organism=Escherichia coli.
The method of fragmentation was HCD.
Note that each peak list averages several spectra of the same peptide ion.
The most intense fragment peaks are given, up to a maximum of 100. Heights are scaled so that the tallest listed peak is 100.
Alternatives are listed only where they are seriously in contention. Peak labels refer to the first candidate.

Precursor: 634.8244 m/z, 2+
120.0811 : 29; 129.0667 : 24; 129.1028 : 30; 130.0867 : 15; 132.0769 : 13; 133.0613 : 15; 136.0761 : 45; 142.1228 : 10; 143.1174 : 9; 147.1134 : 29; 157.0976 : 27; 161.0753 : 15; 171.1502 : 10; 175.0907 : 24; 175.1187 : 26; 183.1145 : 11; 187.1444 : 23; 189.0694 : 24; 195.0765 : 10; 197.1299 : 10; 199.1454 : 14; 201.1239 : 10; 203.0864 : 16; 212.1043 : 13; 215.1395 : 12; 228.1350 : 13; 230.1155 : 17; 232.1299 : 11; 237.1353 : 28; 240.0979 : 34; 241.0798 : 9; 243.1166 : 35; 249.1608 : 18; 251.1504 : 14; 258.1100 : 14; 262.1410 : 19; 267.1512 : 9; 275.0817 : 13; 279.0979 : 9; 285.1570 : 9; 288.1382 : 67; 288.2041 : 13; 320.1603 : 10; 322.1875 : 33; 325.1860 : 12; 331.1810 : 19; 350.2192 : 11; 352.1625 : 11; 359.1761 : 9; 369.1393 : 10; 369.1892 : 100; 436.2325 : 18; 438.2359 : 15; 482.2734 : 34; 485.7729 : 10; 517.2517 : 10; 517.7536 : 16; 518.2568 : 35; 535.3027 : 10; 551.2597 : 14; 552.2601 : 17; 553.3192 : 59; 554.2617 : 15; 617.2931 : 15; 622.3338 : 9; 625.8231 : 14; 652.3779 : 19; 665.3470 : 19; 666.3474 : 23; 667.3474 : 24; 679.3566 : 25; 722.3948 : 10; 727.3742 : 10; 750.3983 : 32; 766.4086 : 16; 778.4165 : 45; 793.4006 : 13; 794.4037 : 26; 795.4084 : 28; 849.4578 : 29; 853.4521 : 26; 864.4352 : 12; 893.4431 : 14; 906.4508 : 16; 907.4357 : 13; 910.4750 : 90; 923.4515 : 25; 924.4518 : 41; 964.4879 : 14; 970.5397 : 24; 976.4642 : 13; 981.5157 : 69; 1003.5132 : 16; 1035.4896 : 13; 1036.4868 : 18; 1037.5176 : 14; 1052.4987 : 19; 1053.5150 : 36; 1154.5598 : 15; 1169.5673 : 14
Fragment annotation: 133.0613 is y1+ | 232.1299 is y2+ | 369.1892 is y3+ | 482.2734 is y4+ | 652.3779 is y6+ | 853.4521 is y8+ | 910.4750 is y9+ | 981.5157 is y10+ | 1169.5673 is y12+ | 157.0976 is b2+ | 288.1382 is b3+ | 359.1761 is b4+ | 1037.5176 is b11+ | 352.1625 is y3-NH3+ | 893.4431 is y9-NH3+ | 964.4879 is y10-NH3+ | 129.1028 is a2+ | 331.1810 is a4+ | 625.8231 is precursor-H2O++ | 285.1570 is int. NVA | 322.1875 is int. ALH | 350.2192 is int. LHV
What it could be:
1. VGMAGSNVALHVN (confidence 99%)
Molecular formula: C53H89N17O17S | Calculated monoisotopic mass: 1267.6343 Da | Share of listed intensity explained: 31% | Bond coverage: 10 of 12 | Taxon: Escherichia coli